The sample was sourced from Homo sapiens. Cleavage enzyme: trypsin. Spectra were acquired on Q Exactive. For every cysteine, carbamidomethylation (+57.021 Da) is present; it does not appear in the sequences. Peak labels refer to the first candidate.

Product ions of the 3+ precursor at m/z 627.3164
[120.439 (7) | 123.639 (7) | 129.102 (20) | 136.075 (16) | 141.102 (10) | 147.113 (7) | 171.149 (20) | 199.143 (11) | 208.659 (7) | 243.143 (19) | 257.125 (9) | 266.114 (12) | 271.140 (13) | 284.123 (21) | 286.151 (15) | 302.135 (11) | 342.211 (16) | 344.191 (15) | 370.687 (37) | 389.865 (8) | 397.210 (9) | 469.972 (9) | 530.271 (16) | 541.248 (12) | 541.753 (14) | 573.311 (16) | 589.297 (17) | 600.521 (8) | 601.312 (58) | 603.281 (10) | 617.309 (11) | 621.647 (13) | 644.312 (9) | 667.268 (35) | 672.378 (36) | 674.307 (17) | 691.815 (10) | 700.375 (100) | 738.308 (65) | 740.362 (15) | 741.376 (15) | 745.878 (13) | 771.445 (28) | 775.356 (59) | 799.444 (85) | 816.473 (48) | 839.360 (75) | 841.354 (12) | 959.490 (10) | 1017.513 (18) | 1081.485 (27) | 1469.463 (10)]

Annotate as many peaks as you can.
171.149 int. VV-CO | 199.143 int. VV | 257.125 b4-NH3 2+ | 286.151 b2 | 342.211 int. VK(+114.04) | 344.191 int. K(+114.04)T | 530.271 b4 | 541.248 y8 2+ | 541.753 y8 2+ 13C | 573.311 a5 | 601.312 b5 | 621.647 precursor-NH3 3+ | 667.268 y5 | 672.378 a6 | 674.307 y6-CH4SO | 700.375 b6 | 738.308 y6 | 740.362 y12-H2O 2+ | 771.445 a7 | 775.356 y7-CH4SO | 799.444 b7 | 839.360 y7 | 1081.485 y8

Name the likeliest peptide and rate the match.
REPFAVVK(+114.04)TASEM(+15.99)ER
Assignment confidence: 0.99
Next best: none found